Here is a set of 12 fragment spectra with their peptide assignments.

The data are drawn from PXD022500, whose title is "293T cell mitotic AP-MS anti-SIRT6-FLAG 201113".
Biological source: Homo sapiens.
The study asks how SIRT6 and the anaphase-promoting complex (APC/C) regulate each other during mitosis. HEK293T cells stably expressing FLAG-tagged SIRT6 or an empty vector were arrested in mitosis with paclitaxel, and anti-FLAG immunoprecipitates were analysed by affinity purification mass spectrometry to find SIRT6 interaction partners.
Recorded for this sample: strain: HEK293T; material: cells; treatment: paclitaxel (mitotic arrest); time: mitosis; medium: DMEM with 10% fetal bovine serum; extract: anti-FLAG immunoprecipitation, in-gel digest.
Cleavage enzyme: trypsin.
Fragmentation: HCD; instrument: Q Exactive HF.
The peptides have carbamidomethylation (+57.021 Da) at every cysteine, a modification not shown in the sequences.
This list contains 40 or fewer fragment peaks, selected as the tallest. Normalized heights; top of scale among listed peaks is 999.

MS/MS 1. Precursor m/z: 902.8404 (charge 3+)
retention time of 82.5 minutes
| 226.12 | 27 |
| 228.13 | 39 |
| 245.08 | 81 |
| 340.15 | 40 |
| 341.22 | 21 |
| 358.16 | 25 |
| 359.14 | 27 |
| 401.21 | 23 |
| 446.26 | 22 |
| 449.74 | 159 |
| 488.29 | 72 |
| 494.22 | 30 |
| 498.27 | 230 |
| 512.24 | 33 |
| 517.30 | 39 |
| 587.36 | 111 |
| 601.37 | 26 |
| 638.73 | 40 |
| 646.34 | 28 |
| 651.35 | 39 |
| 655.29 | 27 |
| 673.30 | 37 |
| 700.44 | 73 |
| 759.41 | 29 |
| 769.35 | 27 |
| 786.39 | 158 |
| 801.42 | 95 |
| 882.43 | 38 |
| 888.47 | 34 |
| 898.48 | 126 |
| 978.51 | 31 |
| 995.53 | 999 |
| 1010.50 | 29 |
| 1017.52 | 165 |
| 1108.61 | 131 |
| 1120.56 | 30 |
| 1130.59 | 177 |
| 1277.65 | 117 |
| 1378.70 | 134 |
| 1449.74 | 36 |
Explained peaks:
| m/z | ion |
|---|---|
| 801.42 | y7+ |
| 401.21 | y7++ |
| 898.48 | y8+ +P |
| 449.74 | y8++ |
| 995.53 | y9+ +P |
| 498.27 | y9++ |
| 1108.61 | y10+ +I |
| 228.13 | b3+ +VGA |
| 341.22 | b4+ +L |
| 488.29 | b5+ +F |
| 587.36 | b6+ +V |
| 700.44 | b7+ +L |
| 978.51 | y9-NH3+ |
| 359.14 | int PCT |
| 673.30 | int PCTISN |
Hits:
1) VGALFVLPCTISNILIPPPNQLSSR, 90%

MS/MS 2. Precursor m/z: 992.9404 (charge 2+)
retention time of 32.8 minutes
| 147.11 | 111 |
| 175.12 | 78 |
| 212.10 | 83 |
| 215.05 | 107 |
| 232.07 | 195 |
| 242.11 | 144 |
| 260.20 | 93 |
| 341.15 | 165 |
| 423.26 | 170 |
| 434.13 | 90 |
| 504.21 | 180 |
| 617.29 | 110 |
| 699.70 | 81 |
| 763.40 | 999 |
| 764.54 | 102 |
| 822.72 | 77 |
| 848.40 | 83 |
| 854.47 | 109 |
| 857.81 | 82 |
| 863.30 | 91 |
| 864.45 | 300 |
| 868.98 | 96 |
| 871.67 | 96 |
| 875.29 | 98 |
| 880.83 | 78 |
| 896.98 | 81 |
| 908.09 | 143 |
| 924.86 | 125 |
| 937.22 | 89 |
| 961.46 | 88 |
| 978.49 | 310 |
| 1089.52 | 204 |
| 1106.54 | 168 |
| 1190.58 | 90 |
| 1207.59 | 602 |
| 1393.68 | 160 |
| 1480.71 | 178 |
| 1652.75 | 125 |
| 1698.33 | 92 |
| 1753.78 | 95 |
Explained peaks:
| m/z | ion |
|---|---|
| 147.11 | y1+ +K |
| 260.20 | y2+ +I |
| 423.26 | y3+ +Y |
| 763.40 | y6+ +PNE |
| 864.45 | y7+ +T |
| 978.49 | y8+ +N |
| 1106.54 | y9+ +Q |
| 1207.59 | y10+ +T |
| 1393.68 | y11+ +W |
| 1480.71 | y12+ +S |
| 1652.75 | y14+ +GD |
| 232.07 | b2+ +AC |
| 961.46 | y8-NH3+ |
| 1089.52 | y9-NH3+ |
| 1190.58 | y10-NH3+ |
| 212.10 | int PN |
| 341.15 | int PNE |
| 434.13 | int CTGD |
| 504.21 | int PNEY |
| 617.29 | int PNEYI |
Hits:
1) ACTGDSWTQNTPNEYIK, 99%

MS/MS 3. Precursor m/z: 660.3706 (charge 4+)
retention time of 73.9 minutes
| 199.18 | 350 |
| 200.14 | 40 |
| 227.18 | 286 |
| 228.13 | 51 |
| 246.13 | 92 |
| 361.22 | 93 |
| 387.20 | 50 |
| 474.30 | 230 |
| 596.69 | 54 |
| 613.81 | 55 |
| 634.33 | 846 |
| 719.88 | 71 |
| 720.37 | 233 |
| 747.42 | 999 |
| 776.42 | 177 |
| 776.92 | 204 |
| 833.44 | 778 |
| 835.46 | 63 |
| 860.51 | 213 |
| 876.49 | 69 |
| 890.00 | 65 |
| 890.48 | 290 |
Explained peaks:
| m/z | ion |
|---|---|
| 361.22 | y3+ +VSR |
| 474.30 | y4+ +L |
| 634.33 | y5+ +C |
| 747.42 | y6+ +I |
| 860.51 | y7+ +L |
| 227.18 | b2+ +LL |
| 719.88 | b13++ |
| 776.42 | b14++ +L |
| 833.44 | b15++ +N |
| 199.18 | a2+ |
| 200.14 | int LN-CO |
| 228.13 | int LN |
| 387.20 | int LIC |
Hits:
1) LLVDSKDDERVPALNLLICLVSR, 90%

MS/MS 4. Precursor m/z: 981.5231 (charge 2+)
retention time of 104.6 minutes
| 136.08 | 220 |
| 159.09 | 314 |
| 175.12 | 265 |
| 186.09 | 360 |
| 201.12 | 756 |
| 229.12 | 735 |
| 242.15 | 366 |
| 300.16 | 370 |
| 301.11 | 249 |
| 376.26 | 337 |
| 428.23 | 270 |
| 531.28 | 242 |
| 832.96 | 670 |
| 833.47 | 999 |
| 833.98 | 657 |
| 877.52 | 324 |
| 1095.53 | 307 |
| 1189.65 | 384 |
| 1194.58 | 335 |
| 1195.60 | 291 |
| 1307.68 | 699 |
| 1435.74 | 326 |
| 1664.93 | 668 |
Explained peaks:
| m/z | ion |
|---|---|
| 175.12 | y1+ +R |
| 1095.53 | y9+ |
| 1194.58 | y10+ +V |
| 1307.68 | y11+ +L |
| 1435.74 | y12+ +Q |
| 242.15 | b2+ +LQ |
| 428.23 | b3+ +W |
| 136.08 | imm. Y |
| 159.09 | imm. W |
Hits:
1) LQWVQLVDLTEIYGER, 90%

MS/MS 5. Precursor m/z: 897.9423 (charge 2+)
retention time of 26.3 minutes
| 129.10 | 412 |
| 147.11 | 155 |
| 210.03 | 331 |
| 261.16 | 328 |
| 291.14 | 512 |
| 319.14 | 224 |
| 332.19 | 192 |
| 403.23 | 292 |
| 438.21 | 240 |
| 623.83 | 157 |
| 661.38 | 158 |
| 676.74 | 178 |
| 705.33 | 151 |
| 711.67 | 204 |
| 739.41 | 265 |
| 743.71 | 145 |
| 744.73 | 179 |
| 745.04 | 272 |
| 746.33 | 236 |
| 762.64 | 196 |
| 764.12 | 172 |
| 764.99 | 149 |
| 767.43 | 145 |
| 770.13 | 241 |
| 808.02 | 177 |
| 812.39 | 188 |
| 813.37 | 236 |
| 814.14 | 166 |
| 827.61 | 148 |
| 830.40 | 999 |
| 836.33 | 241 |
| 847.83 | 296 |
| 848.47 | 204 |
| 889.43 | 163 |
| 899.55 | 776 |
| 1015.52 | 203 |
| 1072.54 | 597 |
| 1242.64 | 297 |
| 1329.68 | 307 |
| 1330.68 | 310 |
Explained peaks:
| m/z | ion |
|---|---|
| 147.11 | y1+ +K |
| 261.16 | y2+ +N |
| 332.19 | y3+ +A |
| 403.23 | y4+ +A |
| 830.40 | y8+ |
| 1015.52 | y10+ +GK |
| 1072.54 | y11+ +G |
| 1242.64 | y13+ +GL |
| 1329.68 | y14+ +S |
| 319.14 | b4+ |
| 129.10 | y1-H2O+ |
| 813.37 | y8-NH3+ |
| 705.33 | b8-H2O+ |
| 291.14 | a4+ |
| 889.43 | p-NH3++ |
| 1330.68 | y14+ isotope |
Hits:
1) GGGFFSGLGGKPSQDAANK, 99%

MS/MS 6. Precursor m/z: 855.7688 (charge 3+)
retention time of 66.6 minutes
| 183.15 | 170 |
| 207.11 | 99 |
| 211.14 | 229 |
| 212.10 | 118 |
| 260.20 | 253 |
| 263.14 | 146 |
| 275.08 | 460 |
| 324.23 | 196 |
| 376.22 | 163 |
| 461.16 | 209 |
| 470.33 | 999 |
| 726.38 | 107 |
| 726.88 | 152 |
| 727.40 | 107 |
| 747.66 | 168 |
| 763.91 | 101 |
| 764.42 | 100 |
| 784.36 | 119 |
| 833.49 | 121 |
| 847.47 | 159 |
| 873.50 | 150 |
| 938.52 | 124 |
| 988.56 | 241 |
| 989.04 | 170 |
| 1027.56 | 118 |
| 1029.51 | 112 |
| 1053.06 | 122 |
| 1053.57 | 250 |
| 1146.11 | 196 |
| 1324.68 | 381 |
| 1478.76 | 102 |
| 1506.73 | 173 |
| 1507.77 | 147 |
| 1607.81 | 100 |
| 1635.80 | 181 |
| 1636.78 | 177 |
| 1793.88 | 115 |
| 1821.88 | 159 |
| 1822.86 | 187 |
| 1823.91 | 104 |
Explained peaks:
| m/z | ion |
|---|---|
| 260.20 | y2+ +LK |
| 470.33 | y4+ +PI |
| 873.50 | y15++ |
| 988.56 | y17++ +TE |
| 1053.06 | y18++ +E |
| 1146.11 | y19++ +W |
| 275.08 | b2+ +NC |
| 461.16 | b3+ +W |
| 324.23 | int LIP |
| 1053.57 | y18++ isotope |
Hits:
1) NCWETEASFRPTFENLIPILK, 90%

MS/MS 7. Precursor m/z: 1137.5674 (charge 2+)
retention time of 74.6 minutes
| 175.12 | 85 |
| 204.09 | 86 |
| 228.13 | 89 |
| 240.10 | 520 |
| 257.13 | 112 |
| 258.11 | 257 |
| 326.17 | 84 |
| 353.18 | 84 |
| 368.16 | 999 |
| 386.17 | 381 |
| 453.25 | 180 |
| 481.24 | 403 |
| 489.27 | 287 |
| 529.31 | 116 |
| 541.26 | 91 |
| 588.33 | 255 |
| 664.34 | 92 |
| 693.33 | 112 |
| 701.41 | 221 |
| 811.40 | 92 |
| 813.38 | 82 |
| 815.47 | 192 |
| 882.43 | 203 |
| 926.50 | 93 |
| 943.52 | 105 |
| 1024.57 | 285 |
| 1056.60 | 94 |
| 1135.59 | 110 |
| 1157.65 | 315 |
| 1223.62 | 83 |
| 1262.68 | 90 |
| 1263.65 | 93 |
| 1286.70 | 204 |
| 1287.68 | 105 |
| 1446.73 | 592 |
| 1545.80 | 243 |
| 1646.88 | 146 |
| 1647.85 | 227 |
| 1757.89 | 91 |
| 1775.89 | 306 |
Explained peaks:
| m/z | ion |
|---|---|
| 489.27 | y4+ |
| 588.33 | y5+ +V |
| 701.41 | y6+ +L |
| 815.47 | y7+ +N |
| 943.52 | y8+ +Q |
| 1056.60 | y9+ +I |
| 1157.65 | y10+ +T |
| 1286.70 | y11+ +E |
| 1446.73 | y12+ +C |
| 1545.80 | y13+ +V |
| 1775.89 | y15+ +ET |
| 258.11 | b2+ +EQ |
| 386.17 | b3+ +Q |
| 926.50 | y8-NH3+ |
| 1757.89 | y15-H2O+ |
| 240.10 | b2-H2O+ |
| 368.16 | b3-H2O+ |
| 481.24 | b4-H2O+ |
| 228.13 | int NL |
| 257.13 | int QQ |
Hits:
1) EQQIETVCETIQNLVDNIK, 99%

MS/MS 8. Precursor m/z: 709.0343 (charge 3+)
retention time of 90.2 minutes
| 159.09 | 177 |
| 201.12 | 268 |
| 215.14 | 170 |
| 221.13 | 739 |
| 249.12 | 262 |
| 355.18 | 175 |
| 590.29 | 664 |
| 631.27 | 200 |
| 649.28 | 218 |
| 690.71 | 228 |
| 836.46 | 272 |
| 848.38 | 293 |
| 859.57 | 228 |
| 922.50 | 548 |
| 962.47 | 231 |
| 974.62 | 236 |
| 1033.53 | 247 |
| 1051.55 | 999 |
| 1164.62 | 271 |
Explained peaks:
| m/z | ion |
|---|---|
| 922.50 | y8+ |
| 1051.55 | y9+ +E |
| 1164.62 | y10+ +L |
| 249.12 | b2+ +TF |
| 649.28 | b6+ |
| 848.38 | b8+ +AQ |
| 1033.53 | y9-H2O+ |
| 631.27 | b6-H2O+ |
| 221.13 | a2+ |
Hits:
1) TFEEAAAQLLESSVQNLFK, 90%

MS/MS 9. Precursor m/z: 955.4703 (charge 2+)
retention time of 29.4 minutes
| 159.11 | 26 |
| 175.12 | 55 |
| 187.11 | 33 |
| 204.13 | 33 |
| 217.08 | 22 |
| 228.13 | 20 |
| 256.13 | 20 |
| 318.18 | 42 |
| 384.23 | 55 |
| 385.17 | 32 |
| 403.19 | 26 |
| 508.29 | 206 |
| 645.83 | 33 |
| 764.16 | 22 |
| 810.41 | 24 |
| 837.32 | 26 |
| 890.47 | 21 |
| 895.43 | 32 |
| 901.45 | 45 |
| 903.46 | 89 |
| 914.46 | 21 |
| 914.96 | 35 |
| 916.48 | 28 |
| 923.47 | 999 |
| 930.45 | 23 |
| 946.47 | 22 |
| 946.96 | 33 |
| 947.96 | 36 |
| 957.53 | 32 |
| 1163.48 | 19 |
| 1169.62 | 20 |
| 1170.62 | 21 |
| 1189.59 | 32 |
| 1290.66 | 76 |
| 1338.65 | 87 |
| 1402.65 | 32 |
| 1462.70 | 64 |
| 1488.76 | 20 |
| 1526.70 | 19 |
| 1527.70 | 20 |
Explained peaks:
| m/z | ion |
|---|---|
| 175.12 | y1+ +R |
| 508.29 | y4+ +SFV |
| 1526.70 | y13+ |
| 228.13 | b2+ +VQ |
| 384.23 | b3+ +R |
| 930.45 | b8+ |
| 1402.65 | b12+ |
| 1462.70 | y13-CH4SO+ |
| 1338.65 | b12-CH4SO+ |
| 923.47 | p-CH4SO++ |
| 946.47 | p-H2O++ |
| 946.96 | p-NH3++ |
| 1527.70 | y13+ isotope |
Hits:
1) VQRPCTSTPM[+15.9949]IDSFVR, 90%

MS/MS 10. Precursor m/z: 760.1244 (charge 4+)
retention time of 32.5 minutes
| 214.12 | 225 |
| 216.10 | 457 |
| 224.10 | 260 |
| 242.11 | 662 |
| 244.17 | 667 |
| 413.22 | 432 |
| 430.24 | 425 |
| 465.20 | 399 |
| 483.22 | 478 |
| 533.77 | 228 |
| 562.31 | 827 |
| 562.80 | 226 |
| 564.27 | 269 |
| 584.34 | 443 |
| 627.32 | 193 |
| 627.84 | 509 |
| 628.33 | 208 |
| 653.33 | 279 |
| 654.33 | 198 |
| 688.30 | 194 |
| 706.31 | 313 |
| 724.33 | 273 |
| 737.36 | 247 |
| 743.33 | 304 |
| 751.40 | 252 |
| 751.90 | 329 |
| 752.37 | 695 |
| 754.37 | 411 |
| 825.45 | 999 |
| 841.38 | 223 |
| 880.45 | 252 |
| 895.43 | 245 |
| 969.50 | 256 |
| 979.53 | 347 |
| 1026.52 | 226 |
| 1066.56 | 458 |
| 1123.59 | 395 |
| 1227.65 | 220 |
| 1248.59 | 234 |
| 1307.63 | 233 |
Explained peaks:
| m/z | ion |
|---|---|
| 244.17 | y2+ +PK |
| 584.34 | y6+ |
| 825.45 | y9+ +PGS |
| 413.22 | y9++ |
| 969.50 | y11+ +GS |
| 1066.56 | y12+ +P |
| 533.77 | y12++ |
| 654.33 | y15++ +PGS |
| 895.43 | y21++ |
| 216.10 | b2+ +TN |
| 1248.59 | b12+ |
| 224.10 | int PGS-H2O |
| 242.11 | int PGS |
| 483.22 | int PGSPGS |
Hits:
1) TNLTSQSSTTNLPGSPGSPGSPGSPGSPGSVPK, 90%

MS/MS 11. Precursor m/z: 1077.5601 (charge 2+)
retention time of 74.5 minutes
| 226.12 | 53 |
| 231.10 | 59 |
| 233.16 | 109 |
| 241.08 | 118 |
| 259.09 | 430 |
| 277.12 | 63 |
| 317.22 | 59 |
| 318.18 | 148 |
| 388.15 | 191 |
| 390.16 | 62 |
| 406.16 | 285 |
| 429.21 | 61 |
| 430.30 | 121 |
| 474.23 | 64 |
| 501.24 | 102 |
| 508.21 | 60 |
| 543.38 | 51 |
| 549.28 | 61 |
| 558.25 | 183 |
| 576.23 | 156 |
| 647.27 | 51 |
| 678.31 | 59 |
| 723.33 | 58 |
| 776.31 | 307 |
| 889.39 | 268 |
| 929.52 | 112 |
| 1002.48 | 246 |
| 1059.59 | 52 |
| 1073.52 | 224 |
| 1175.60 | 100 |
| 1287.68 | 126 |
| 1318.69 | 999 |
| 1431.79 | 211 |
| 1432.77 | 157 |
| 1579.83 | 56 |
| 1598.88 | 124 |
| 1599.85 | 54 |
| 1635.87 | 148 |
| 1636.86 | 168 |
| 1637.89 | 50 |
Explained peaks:
| m/z | ion |
|---|---|
| 317.22 | y3+ +AVK |
| 430.30 | y4+ +L |
| 543.38 | y5+ +I |
| 929.52 | y9+ |
| 1318.69 | y12+ +PYE |
| 1431.79 | y13+ +L |
| 1635.87 | y15+ +GF |
| 259.09 | b2+ +EE |
| 406.16 | b3+ +F |
| 723.33 | b6+ +IGF |
| 241.08 | b2-H2O+ |
| 388.15 | b3-H2O+ |
| 501.24 | b4-H2O+ |
| 558.25 | b5-H2O+ |
| 231.10 | a2+ |
| 277.12 | int EF |
| 318.18 | int FIG |
| 390.16 | int PYE |
| 576.23 | int PYEAD |
| 647.27 | int PYEADA |
| 1636.86 | y15+ isotope |
Hits:
1) EEFIGFLPYEADAEILAVK, 99%

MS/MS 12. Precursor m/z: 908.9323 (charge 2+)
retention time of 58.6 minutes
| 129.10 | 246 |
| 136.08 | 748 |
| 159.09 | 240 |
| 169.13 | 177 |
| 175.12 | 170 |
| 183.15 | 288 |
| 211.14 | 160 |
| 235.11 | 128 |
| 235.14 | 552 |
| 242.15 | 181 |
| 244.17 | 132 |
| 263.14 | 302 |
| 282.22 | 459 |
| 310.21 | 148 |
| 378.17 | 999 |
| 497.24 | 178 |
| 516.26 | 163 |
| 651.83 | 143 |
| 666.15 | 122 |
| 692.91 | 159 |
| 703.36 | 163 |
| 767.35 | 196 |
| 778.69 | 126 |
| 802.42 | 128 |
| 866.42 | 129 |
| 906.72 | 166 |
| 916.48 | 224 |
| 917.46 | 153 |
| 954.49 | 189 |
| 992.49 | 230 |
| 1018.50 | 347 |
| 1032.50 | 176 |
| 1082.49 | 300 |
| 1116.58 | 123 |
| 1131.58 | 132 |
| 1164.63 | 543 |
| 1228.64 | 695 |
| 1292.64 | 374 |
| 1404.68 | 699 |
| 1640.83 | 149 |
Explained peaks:
| m/z | ion |
|---|---|
| 175.12 | y1+ +R |
| 767.35 | y6+ |
| 866.42 | y7+ +V |
| 1082.49 | y9+ +TD |
| 1292.64 | y11+ +PI |
| 263.14 | b2+ +YV |
| 378.17 | b3+ +D |
| 703.36 | y6-CH4SO+ |
| 802.42 | y7-CH4SO+ |
| 917.46 | y8-CH4SO+ |
| 1018.50 | y9-CH4SO+ |
| 1131.58 | y10-CH4SO+ |
| 1228.64 | y11-CH4SO+ |
| 1032.50 | b9-H2O+ |
| 235.14 | a2+ |
| 136.08 | imm. Y |
Hits:
1) YVDFPITDVLQM[+15.9949]M[+15.9949]GR, 99%